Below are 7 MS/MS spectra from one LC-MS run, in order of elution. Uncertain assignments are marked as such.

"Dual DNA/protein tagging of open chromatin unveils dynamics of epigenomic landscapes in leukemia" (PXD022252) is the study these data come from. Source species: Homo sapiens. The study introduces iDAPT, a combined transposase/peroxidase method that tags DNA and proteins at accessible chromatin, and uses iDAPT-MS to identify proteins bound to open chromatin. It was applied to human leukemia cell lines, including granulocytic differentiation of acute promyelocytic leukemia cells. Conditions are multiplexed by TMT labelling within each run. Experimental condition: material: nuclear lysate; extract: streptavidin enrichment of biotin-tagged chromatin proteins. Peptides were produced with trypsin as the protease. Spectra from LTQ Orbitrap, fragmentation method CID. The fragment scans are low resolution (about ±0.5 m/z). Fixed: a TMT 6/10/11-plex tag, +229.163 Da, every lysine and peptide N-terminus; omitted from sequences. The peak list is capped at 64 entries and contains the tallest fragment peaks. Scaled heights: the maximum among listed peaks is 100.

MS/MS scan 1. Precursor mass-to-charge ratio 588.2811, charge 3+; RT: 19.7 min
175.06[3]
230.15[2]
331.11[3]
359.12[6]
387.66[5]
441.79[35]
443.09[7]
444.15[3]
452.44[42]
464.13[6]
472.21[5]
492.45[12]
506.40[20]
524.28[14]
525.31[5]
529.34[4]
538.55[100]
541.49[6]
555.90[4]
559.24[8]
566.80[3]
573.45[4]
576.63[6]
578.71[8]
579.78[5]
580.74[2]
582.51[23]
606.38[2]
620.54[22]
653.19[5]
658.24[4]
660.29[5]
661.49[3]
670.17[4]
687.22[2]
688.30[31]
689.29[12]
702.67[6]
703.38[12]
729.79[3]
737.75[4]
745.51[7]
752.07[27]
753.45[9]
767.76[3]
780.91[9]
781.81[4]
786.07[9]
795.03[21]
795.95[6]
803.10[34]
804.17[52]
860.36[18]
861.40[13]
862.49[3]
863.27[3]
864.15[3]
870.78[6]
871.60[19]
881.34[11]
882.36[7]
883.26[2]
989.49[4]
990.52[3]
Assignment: not identified

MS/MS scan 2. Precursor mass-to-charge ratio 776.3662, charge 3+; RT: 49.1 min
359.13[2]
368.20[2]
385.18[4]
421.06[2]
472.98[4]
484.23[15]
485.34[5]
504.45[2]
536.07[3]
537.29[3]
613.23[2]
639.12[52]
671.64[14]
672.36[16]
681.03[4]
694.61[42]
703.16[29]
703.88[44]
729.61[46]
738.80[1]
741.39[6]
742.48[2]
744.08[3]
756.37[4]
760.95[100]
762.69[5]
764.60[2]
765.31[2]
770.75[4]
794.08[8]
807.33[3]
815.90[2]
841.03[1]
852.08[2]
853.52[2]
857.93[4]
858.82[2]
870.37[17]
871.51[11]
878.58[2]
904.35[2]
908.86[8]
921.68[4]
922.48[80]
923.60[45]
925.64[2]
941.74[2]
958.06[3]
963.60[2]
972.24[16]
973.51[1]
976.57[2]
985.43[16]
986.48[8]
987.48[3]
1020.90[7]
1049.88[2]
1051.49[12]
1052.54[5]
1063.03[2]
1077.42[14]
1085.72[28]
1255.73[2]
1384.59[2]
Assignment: ESTFLDEGPDDEQEVPLR, carrying a sodium ion in place of a proton (+21.982 Da) at an undetermined site, fairly high, 90%
Assignments: y13^2 = 760.95 | b6 or b14^2 = 922.48 | y11^2 = 639.12 | b11^2 = 729.61 | b4 or y12-H2O^2 = 694.61 | y12^2 = 703.16 | y7 = 870.37 | b15^2 = 972.24 | y17^2 = 985.43 | y4 = 484.23 | b17^2 = 1077.42 | b7 = 1051.49 | y7+i = 871.51 | b12^2 = 794.08 | y6 = 741.39 | b7+i = 1052.54 | y4+i = 485.34 | y3 = 385.18 | b13^2 = 857.93 | b5 = 807.33 | b1 = 359.13 | y3-NH3 = 368.20 | y8^2 = 504.45 | y16^2 = 941.74 | y6+i = 742.48

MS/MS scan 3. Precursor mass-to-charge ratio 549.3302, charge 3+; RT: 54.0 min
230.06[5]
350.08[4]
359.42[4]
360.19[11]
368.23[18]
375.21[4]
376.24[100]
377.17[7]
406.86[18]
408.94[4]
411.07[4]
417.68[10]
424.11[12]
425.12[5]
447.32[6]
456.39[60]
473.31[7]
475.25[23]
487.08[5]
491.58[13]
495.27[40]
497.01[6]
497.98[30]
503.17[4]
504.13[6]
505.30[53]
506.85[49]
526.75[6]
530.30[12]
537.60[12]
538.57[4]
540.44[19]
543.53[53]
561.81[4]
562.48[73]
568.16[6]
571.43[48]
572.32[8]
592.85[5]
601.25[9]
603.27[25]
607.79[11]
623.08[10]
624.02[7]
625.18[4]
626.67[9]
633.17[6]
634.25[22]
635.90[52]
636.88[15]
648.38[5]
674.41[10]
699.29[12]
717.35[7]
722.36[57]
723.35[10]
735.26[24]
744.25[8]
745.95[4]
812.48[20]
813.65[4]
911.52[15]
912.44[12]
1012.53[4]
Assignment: N(+0.98)QLLLVTEEK, fairly high, 85% or NQ(+0.98)LLLVTEEK, very low, 15%
The site of the modification is ambiguous.
Share of listed intensity explained: 62%
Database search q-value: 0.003
Assignments (best match): y1 = 376.24 | b8-H2O^2 = 562.48 | b6^2 = 456.39 | y2 = 505.30 | precursor-H2O^3 = 543.53 | b9^2 = 635.90 | b7^2 = 506.85 | b8^2 = 571.43 | b7-H2O^2 = 497.98 | y4 = 735.26 | y3 = 634.25 | b5 = 812.48 | b5^2 = 406.86 | y4^2 = 368.23 | b6 = 911.52 | b4 = 699.29 | y5^2 = 417.68 | b2 = 473.31 | y1+i = 377.17 | y4-H2O = 717.35 | b6-H2O^2 = 447.32 | b7 = 1012.53 | b5+i = 813.65

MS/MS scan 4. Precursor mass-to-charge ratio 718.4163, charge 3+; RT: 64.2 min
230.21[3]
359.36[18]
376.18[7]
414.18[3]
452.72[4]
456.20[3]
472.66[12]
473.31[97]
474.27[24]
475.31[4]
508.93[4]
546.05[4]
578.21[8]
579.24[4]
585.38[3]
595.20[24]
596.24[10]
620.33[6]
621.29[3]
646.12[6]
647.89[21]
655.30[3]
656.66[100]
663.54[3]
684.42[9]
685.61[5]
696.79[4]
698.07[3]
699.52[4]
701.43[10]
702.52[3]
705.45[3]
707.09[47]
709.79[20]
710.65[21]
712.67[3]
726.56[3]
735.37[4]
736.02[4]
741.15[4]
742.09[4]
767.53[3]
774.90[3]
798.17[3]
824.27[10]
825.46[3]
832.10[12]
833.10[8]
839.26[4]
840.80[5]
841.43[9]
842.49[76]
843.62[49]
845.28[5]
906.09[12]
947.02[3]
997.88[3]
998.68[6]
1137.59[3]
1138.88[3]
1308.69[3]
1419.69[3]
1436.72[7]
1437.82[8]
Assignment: IIEVGTPPTGNQPFPK, high, 99%
Share of listed intensity explained: 69%
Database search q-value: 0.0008
Peptide ends: one end was not made by the enzyme
Assignments: y10^2 = 656.66 | y2 = 473.31 | b6 = 842.49 | b6+i = 843.62 | y11^2 = 707.09 | y2+i = 474.27 | b12-H2O^2 = 709.79 | y4^2 = 359.36 | b14-H2O^2 = 832.10 | y15^2 = 906.09 | b4 = 684.42 | b14^2 = 841.43 | y1 = 376.18 | b12 = 1436.72 | y3 = 620.33 | b4+i = 685.61 | y12^2 = 735.37 | y7^2 = 508.93 | b9 = 1137.59 | b11 = 1308.69 | b13^2 = 767.53 | b3 = 585.38 | y3+i = 621.29 | b12-NH3 = 1419.69

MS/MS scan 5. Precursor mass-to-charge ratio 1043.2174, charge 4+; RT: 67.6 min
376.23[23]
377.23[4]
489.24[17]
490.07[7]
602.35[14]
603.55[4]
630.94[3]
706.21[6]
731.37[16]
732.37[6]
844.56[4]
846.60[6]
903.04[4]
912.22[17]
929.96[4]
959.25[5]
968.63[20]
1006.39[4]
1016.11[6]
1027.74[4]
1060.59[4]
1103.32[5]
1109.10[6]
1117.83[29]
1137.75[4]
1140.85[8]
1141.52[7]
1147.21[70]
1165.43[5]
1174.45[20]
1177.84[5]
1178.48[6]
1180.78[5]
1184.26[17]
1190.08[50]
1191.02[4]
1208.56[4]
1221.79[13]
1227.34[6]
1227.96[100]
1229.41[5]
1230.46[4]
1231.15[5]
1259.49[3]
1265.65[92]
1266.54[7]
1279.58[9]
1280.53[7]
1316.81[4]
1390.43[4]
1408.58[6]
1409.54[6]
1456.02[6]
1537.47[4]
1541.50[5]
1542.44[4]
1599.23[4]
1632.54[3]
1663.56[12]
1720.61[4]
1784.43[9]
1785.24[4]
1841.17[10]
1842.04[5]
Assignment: MESEGGADDSAEEGDLLDDDDNEDRGDDQLELIK with an M+1 precursor, medium, 75% or MESEGGADDSAEEGDLLDDDDN(+0.98)EDRGDDQLELIK, very low, 10%
A deamidated peptide is hard to tell from a heavier isotope of the unmodified one.
Assignments (best match): y17^2 = 1117.83 | y1 = 376.23 | b17^2 = 968.63 | y18^2 = 1174.45 | y2 = 489.24 | y4 = 731.37 | y3 = 602.35 | b29^2 = 1663.56 | b32^2 = 1841.17 | b31^2 = 1784.43 | b11 or y20-NH3^2 = 1279.58 | b20^2 = 1140.85 | y4+i = 732.37 | b25^2 = 1456.02 | b12 = 1408.58 | b12+i = 1409.54 | b4 = 706.21 | b27^2 = 1541.50 | b9-H2O = 1103.32 | b13 = 1537.47 | y21^2 = 1316.81 | b8 = 1006.39 | y1+i = 377.23 | y5 = 844.56 | b12-H2O = 1390.43 | b28^2 = 1599.23 | y9 = 1259.49

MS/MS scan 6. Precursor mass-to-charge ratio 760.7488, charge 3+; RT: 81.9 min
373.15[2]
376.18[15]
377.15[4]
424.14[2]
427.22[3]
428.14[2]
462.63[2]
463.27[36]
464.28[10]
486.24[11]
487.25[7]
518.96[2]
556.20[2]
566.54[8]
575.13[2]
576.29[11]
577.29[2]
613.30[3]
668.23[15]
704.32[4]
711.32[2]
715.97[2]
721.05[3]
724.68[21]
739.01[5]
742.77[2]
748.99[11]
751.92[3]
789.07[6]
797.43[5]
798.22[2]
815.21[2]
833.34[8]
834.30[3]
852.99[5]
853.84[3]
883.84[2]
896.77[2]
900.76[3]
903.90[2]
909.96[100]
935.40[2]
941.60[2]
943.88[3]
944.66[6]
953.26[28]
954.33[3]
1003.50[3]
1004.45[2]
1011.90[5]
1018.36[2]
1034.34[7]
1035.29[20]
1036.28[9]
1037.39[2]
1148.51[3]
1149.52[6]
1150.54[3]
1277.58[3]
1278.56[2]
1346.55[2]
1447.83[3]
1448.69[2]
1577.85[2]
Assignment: NMLTDMTLQGIEQISK, high, 99%
Share of listed intensity explained: 65%
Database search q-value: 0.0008
Peptide ends: one end was not made by the enzyme
Assignments: b14^2 = 909.96 | y2 = 463.27 | b15^2 = 953.26 | b11^2 = 724.68 | b10^2 = 668.23 | y1 = 376.18 | y3 = 576.29 | y2+i = 464.28 | y5 = 833.34 | b8 = 1149.52 | y11^2 = 739.01 | b13^2 = 852.99 | y4 = 704.32 | y1+i = 377.15 | b9 = 1277.58 | b15-H2O^2 = 943.88 | b8+i = 1150.54 | y5+i = 834.30 | y7 = 1003.50 | y3+i = 577.29 | b7-H2O = 1018.36 | b6 = 935.40 | y7+i = 1004.45 | b9+i = 1278.56

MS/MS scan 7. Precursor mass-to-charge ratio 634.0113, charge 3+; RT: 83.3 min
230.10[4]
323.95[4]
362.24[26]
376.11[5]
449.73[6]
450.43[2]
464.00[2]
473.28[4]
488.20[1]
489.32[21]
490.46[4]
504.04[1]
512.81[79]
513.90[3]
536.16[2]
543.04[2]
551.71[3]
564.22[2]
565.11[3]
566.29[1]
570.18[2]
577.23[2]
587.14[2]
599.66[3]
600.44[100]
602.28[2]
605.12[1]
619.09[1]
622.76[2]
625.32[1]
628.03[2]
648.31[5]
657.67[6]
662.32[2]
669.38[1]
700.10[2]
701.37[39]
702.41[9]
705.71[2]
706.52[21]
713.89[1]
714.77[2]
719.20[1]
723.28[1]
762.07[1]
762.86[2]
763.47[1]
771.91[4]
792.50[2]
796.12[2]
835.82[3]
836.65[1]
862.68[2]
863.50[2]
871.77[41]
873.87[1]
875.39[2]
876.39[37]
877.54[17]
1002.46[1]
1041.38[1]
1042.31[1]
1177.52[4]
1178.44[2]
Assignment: none found